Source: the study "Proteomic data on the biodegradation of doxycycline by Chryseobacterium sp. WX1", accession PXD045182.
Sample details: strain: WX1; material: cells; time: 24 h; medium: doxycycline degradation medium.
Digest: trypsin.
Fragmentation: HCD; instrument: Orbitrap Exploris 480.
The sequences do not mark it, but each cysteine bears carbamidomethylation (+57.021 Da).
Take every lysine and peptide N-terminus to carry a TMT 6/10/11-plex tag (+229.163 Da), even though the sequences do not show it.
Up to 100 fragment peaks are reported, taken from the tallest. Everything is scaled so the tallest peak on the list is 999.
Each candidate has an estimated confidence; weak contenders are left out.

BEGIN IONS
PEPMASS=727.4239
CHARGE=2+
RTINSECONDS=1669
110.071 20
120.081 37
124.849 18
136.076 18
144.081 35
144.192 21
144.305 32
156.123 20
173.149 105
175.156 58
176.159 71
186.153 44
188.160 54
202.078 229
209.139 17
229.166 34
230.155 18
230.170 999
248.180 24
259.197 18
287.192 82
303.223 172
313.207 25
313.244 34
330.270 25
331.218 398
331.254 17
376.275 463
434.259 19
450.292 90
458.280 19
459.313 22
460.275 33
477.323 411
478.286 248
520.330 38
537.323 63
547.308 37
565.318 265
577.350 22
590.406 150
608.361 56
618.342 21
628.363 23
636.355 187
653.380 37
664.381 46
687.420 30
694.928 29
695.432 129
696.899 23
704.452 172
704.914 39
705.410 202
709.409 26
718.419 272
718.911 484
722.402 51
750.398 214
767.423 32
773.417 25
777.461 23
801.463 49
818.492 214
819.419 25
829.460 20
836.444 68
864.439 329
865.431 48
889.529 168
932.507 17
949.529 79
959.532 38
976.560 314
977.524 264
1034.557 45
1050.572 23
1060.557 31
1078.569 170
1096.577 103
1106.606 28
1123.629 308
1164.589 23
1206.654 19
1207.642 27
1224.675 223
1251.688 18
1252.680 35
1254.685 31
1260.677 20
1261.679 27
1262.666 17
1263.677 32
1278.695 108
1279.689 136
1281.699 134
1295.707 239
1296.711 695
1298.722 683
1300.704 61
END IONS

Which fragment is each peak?
376.275 → y_1
477.323 → y_2
590.406 → y_3
704.452 → y_4
818.492 → y_5
889.529 → y_6
976.560 → y_7
1123.629 → y_8
331.218 → b_1
478.286 → b_2
565.318 → b_3
636.355 → b_4
750.398 → b_5
864.439 → b_6
977.524 → b_7
1078.569 → b_8
459.313 → y_2-H2O
687.420 → y_4-NH3
801.463 → y_5-NH3
1106.606 → y_8-NH3
460.275 → b_2-H2O
547.308 → b_3-H2O
618.342 → b_4-H2O
1060.557 → b_8-H2O
303.223 → a_1
450.292 → a_2
537.323 → a_3
608.361 → a_4
722.402 → a_5
836.444 → a_6
949.529 → a_7
1050.572 → a_8
718.419 → precursor-H2O++
718.911 → precursor-NH3++
120.081 → immonium F
230.170 → cleaved tag

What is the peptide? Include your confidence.
TFSANNLTK
Assignment confidence: almost certain, 99%
Other candidates: none

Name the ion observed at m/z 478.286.
Ion: b_2. m/z: 478.286. Corresponds to the first 2 residues (TF), charge 1+.

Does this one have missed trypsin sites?
None.

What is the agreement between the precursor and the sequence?
Theoretical m/z = 727.4244, thus error = -0.7 ppm.

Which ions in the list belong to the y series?
y1, y2, y3, y4, y5, y6, y7 and y8.